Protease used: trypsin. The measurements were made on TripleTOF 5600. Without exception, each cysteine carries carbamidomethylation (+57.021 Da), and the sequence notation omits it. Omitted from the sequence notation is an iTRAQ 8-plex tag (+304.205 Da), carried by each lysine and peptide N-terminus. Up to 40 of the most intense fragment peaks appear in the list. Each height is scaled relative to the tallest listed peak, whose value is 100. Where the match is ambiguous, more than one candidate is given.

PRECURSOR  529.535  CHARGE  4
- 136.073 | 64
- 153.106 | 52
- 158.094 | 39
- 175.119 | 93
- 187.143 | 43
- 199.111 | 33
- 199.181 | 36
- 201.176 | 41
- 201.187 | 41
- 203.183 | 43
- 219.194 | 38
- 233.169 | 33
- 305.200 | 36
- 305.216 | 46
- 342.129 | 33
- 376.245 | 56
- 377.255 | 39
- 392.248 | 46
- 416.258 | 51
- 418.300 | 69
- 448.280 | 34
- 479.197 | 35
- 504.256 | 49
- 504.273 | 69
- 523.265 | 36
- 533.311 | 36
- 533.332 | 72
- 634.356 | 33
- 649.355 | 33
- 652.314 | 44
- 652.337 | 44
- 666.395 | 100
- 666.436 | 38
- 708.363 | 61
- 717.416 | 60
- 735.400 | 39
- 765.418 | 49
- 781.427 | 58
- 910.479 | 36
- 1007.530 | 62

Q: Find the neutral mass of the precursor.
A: Using (m/z − 1.00728) × 4, the mass is 2114.111 Da.

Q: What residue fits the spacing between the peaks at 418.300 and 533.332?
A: The observed gap, 115.032, agrees with the residue mass of aspartate (D), 115.027.

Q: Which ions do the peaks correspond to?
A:
175.119 y1 +R
416.258 y3 +LQ
666.395 y5 +HL
781.427 y6 +D
910.479 y7 +E
1007.530 y8 +P
504.273 y8^2+
418.300 b1 +L
533.332 b2 +D
158.094 y1-NH3
717.416 b4-H2O
342.129 internal-PED

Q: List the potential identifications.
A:
1. LDTTIIFPEDHLLQR	0.99

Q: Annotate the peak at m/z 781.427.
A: The peak at m/z 781.427 is assigned to y6, which represents the last 6 residues (DHLLQR), charge 1+.

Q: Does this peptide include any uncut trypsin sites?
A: None were missed.

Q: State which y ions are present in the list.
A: y1, y3, y5, y6, y7 and y8.